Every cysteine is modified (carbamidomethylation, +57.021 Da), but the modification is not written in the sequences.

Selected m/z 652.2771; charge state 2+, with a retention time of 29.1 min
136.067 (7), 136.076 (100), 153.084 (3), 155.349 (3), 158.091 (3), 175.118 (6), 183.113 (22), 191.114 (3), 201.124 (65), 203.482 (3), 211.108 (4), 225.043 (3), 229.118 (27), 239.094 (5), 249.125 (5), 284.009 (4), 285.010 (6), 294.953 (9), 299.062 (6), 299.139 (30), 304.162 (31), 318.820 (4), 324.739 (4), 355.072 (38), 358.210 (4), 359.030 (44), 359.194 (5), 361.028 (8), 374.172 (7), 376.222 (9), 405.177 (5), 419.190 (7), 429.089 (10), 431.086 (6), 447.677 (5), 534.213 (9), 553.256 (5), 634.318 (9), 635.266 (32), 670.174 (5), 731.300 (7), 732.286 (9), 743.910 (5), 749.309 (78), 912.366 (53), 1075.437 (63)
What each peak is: {"imm Y": 136.076, "y1-NH3": 158.091, "y1": 175.118, "a2": 201.124, "b2-H2O": 211.108, "b2": 229.118, "y2": 304.162, "b3-H2O": 374.172, "y3": 419.190, "y7-H2O++": 447.677, "y4": 534.213, "y5": 635.266, "y6-H2O": 731.300, "y6-NH3": 732.286, "y6": 749.309, "y7": 912.366, "y8": 1075.437}
First choice: Q[Deamidated]VYYNTDDER (0.99)
Modifications: deamidation on Q1 | Theoretical neutral mass: 1302.5364 Da | Intensity explained: 65% | Cleavages seen: 8 of 9 | From protein: Grainyhead-like protein 2 homolog (GRHL2, Q6ISB3) | Organism: Homo sapiens | Neutral mass: 1302.540 Da | Order not fixed by the main ion series: Q1-V2

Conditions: Taxon: Homo sapiens. Acquired with HCD fragmentation.